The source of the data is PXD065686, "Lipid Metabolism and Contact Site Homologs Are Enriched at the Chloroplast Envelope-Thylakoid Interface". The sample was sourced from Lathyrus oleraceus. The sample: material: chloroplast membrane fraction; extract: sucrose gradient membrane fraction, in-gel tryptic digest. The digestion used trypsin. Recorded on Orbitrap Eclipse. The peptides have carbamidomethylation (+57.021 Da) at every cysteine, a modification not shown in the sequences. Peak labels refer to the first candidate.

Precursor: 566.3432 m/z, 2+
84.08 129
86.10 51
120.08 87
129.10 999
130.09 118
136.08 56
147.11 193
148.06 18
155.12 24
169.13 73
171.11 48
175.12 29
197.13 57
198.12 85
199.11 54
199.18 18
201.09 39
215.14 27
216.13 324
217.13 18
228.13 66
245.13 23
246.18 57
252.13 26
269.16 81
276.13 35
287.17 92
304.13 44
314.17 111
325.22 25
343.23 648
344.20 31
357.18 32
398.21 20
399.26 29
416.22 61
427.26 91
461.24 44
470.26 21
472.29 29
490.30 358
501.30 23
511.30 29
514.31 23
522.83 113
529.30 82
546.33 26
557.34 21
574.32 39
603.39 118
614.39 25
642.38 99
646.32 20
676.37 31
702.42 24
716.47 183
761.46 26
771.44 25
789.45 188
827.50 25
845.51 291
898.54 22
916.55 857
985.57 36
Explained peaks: 84.08: imm K-NH3, 86.10: imm L/I, 120.08: imm F, 129.10: y1-H2O, 130.09: y1-NH3, 147.11: y1, 169.13: internal PV-CO, 197.13: internal PV, 198.12: b2-H2O, 199.11: b2-NH3, 201.09: internal AE, 216.13: b2, 217.13: internal FP-CO, 245.13: internal FP, 246.18: y2, 269.16: b3-H2O, 287.17: b3, 314.17: internal AEL, 325.22: y3-H2O, 343.23: y3, 344.20: internal FPV, 398.21: b4-H2O, 416.22: b4, 427.26: internal AELI, 472.29: y4-H2O, 490.30: y4, 501.30: a5, 522.83: y9 2+, 529.30: b5, 557.34: p-H2O 2+, 603.39: y5, 614.39: a6, 642.38: b6, 716.47: y6, 761.46: a7, 771.44: b7-H2O, 789.45: b7, 827.50: y7-H2O, 845.51: y7, 898.54: y8-H2O, 916.55: y8, 985.57: b9
Top candidate: SKAELIFPVK (99%)
Modified residues: none
Elemental formula: C54H90N12O14
Calculated monoisotopic mass: 1130.6699 Da
Explained intensity: 89%
Backbone bonds with an ion: 9 of 9
Protein match: Epimerase protein SDR39U1 chloroplastic (KIW84_074170, A0A9D4ZWI0)
Location: 82-91
Organism: Pisum sativum
Measured neutral mass: 1130.672 Da